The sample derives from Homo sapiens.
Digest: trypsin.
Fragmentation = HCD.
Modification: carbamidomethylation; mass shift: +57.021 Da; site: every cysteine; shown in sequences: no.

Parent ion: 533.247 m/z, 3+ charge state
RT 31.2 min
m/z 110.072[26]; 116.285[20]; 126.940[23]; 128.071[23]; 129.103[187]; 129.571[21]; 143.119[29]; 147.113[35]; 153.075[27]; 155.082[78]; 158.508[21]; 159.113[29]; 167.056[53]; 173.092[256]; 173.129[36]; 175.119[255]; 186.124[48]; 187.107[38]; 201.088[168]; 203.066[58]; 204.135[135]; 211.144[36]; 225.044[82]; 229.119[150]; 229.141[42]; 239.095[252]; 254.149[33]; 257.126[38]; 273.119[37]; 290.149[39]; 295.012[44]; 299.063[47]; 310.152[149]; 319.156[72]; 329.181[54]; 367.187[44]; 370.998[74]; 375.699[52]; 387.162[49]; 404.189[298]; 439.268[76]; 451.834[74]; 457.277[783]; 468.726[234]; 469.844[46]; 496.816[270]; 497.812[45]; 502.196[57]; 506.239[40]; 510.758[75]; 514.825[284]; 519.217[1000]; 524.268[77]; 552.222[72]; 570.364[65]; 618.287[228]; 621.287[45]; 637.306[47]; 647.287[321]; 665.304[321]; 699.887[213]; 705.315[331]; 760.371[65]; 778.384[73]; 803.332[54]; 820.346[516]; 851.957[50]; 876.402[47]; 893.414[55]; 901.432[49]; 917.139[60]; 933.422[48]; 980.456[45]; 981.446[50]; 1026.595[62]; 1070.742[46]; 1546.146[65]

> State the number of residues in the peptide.
14 residues in total.

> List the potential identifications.
ENNHGIIDSVDNDR
Reliability: 0.99

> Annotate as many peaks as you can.
imm(H)	110.072
int(SV-CO)	159.113
y1	175.119
int(SV)	187.107
int(DS)	203.066
int(ID)	229.119
b4-H2O^2+	239.095
y2-NH3	273.119
y2	290.149
y3-NH3	387.162
y3	404.189
y4-NH3	502.196
y4	519.217
b5	552.222
y5	618.287
a6	637.306
b6-H2O	647.287
b6	665.304
y6	705.315
b7-H2O	760.371
b7	778.384
y7-NH3	803.332
y7	820.346
b8-NH3	876.402
b8	893.414
y8	933.422
b9	980.456